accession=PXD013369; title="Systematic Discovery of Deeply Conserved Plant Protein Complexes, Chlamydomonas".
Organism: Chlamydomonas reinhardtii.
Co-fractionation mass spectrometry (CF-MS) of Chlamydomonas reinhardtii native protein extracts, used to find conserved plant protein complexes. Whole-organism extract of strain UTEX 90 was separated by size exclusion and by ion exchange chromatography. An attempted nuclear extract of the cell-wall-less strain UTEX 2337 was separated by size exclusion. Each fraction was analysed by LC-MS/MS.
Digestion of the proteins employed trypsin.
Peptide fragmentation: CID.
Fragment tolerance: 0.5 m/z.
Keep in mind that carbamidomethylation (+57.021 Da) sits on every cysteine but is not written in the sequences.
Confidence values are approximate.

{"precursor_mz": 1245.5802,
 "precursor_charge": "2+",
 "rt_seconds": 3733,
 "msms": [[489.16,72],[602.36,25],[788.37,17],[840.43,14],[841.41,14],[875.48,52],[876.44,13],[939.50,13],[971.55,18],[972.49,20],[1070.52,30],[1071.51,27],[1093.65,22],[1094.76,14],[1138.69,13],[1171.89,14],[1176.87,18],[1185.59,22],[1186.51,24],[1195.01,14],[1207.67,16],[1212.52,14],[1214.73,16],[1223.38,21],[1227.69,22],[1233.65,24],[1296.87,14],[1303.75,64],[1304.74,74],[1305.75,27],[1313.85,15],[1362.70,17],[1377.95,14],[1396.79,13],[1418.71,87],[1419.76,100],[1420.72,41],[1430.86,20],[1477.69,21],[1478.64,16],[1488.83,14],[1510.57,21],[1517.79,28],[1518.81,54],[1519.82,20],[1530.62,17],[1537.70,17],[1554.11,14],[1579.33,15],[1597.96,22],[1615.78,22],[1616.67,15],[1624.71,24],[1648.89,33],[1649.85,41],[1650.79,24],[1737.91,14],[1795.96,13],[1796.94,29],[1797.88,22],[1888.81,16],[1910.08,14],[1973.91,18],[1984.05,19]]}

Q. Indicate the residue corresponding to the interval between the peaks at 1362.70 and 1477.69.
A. The distance between the peaks is 114.99, which fits the residue mass of aspartate (D), 115.03.

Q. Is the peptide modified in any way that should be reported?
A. Modifications to report: none.

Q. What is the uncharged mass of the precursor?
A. The m/z less the proton mass (1.00728), all multiplied by 2, is 2489.146 Da.

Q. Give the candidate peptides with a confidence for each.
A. MFDPVYLFDEGSTISWIPCGR
Match probability: 99%

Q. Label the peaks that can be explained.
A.
| m/z | ion |
|---|---|
| 489.16 | y4 |
| 602.36 | y5 |
| 788.37 | y6 |
| 875.48 | y7 |
| 1233.65 | y11 |
| 1362.70 | y12 |
| 1477.69 | y13 |
| 1624.71 | y14 |
| 1737.91 | y15 |
| 1615.78 | b14 |
| 1888.81 | b16 |
| 971.55 | y8-NH3 |
| 1984.05 | b17-H2O |
| 876.44 | y7 isotope |
| 1478.64 | y13 isotope |
| 1616.67 | b14 isotope |

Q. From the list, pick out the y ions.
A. y4, y5, y6, y7, y11, y12, y13, y14 and y15.

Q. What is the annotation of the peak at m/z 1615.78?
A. Peak at m/z 1615.78, assigned b14: the first 14 residues (MFDPVYLFDEGSTI), charge 1+.

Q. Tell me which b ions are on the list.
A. b14 and b16.